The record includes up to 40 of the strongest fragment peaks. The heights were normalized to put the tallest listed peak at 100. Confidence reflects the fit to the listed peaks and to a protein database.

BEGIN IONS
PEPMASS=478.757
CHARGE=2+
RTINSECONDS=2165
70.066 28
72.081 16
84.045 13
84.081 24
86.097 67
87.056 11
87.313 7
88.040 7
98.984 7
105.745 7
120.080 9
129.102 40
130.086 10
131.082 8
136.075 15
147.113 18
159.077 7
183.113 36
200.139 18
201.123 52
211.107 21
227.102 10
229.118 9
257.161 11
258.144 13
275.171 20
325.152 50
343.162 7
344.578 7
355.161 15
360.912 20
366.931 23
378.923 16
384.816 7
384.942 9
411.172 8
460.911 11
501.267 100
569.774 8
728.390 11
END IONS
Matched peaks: 147.113 y1, 275.171 y2, 501.267 y4, 728.390 y6, 229.118 b2, 343.162 b3, 129.102 y1-H2O, 130.086 y1-NH3, 257.161 y2-H2O, 258.144 y2-NH3, 211.107 b2-H2O, 325.152 b3-H2O, 201.123 a2, 227.102 int PE, 355.161 int PEQ, 70.066 immonium P, 72.081 immonium V, 84.045 immonium E-H2O, 84.081 immonium K-NH3, 86.097 immonium L/I, 87.056 immonium N
Call: EVNIPEQK
Probability: 99%
Mods: none; Monoisotopic mass: 955.4975 Da; Cleavages seen: 5 of 7; Protein match: Pyruvate carboxylase (BATR1942_05205, A0ABM5LVT0); Residues: 330-337; Precursor neutral mass: 955.499 Da; Order taken from the database: E1-V2, P5-E6

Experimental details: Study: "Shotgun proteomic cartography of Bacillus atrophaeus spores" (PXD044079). This one is from Bacillus atrophaeus ATCC 9372. The sample: strain: ATCC 9372; material: spores; extract: SDS-PAGE single band, trypsin digest. Proteolytic enzyme: trypsin. MS/MS acquired on Q Exactive HF.